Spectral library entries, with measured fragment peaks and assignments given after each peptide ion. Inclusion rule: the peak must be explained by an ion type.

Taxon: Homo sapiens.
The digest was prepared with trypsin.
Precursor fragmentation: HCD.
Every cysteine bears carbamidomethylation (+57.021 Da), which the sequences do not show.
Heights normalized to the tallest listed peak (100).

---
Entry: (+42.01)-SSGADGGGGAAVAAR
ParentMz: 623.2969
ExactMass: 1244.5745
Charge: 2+
masses: [129.066, 130.050, 145.061, 158.093, 175.119, 187.072, 199.072, 216.099, 244.093, 246.157, 256.093, 274.104, 300.166, 301.112, 317.194, 327.131, 331.125, 345.141, 416.266, 442.157, 487.300, 499.181, 556.201, 558.339, 615.359, 672.379, 688.261, 729.402, 786.423, 883.445, 901.451, 972.489]
heights: [5, 4, 15, 2, 20, 3, 24, 19, 9, 11, 64, 74, 3, 2, 35, 4, 25, 23, 16, 9, 30, 3, 3, 13, 24, 47, 6, 42, 100, 9, 78, 13]
ion: ["internal GA", "b1+", "internal SG", "y1-NH3+", "y1+", "internal AD", "b2-H2O+", "internal SGA", "internal GAD", "y2+", "b3-H2O+", "b3+", "y3-NH3+", "internal GADG", "y3+", "b4-H2O+", "internal SGAD", "b4+", "y4+", "b5-H2O+", "y5+", "b6-H2O+", "b7-H2O+", "y6+", "y7+", "y8+", "b9+", "y9+", "y10+", "y11-H2O+", "y11+", "y12+"]
Probability: 0.99

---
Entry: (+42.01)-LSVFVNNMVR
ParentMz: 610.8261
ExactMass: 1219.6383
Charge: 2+
masses: [120.081, 128.107, 159.113, 175.119, 187.108, 215.139, 219.149, 225.123, 229.093, 243.134, 247.144, 257.160, 324.192, 342.202, 360.132, 459.200, 502.243, 519.269, 616.286, 633.313, 732.381, 862.426, 879.450, 978.520, 1065.554]
heights: [96, 100, 8, 33, 5, 37, 38, 92, 7, 33, 13, 4, 22, 7, 8, 7, 4, 8, 9, 42, 46, 6, 90, 35, 20]
ion: ["immonium F", "a1+", "internal SV-CO", "y1+", "internal SV", "a2+", "internal VF-CO", "b2-H2O+", "internal NN", "b2+", "internal VF", "y2-NH3+", "b3-H2O+", "b3+", "internal NNM", "internal VNNM", "y4-NH3+", "y4+", "y5-NH3+", "y5+", "y6+", "y7-NH3+", "y7+", "y8+", "y9+"]
Probability: 0.99

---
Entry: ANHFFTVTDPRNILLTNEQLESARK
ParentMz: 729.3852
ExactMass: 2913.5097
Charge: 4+
masses: [101.071, 102.056, 110.072, 120.081, 129.102, 130.087, 147.113, 215.139, 216.099, 285.135, 305.136, 323.147, 352.210, 407.729, 442.219, 461.286, 470.214, 480.760, 481.289, 537.780, 588.304, 590.327, 594.375, 617.276, 628.022, 703.412, 707.462, 718.325, 757.383, 799.393, 800.381, 813.921, 814.434, 815.780, 817.402, 831.475, 870.465, 941.531, 960.522, 1015.458, 1016.461, 1033.474, 1074.562]
heights: [7, 5, 13, 15, 6, 4, 10, 5, 4, 5, 7, 18, 5, 4, 5, 12, 14, 4, 4, 5, 5, 34, 11, 8, 100, 30, 10, 5, 8, 5, 4, 10, 15, 4, 8, 13, 8, 6, 6, 4, 9, 28, 6]
ion: ["immonium Q", "immonium E", "immonium H", "immonium F", "y1-H2O+", "y1-NH3+", "y1+", "internal LT", "internal TN", "internal HF", "b3-H2O+", "b3+", "y6++", "y7-NH3++", "a4+", "y4+", "b4+", "y8++", "internal PRNI", "y9++", "y10++", "y5+", "internal PRNIL", "b5+", "y16+++", "y6+", "internal PRNILL", "b6+", "b13++", "b7-H2O+", "b7-NH3+", "b14++", "y7-NH3+", "y21+++", "b7+", "y7+", "b15++", "y16++", "y8+", "b9-H2O+", "b9-NH3+", "b9+", "y9+"]
Probability: 0.99

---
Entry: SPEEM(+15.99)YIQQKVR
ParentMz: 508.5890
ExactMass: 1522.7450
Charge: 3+
masses: [136.075, 157.097, 167.081, 175.119, 185.092, 274.186, 296.123, 314.136, 321.189, 329.702, 386.245, 402.282, 447.225, 467.778, 479.578, 487.256, 487.590, 502.583, 502.917, 530.342, 541.294, 573.818, 590.214, 596.813, 605.817, 638.338, 658.400, 661.330, 670.336, 718.862, 753.276, 771.482, 866.360]
heights: [5, 27, 2, 7, 21, 5, 4, 9, 3, 4, 6, 4, 5, 8, 100, 22, 22, 17, 20, 14, 13, 5, 5, 9, 21, 13, 21, 17, 56, 12, 8, 4, 4]
ion: ["immonium Y", "a2+", "b2-H2O+", "y1+", "b2+", "y2+", "b3-H2O+", "b3+", "y5-NH3++", "y5++", "y6++", "y3+", "y10+++", "y7++", "y11+++", "parent-CH4SO+++", "parent-CH4SO+++ 13C", "parent-H2O+++", "parent-NH3+++", "y4+", "y8++", "y9-CH4SO++", "b5+", "y9-H2O++", "y9++", "y10-CH4SO++", "y5+", "y10-H2O++", "y10++", "y11++", "b6+", "y6+", "b7+"]
Probability: 0.99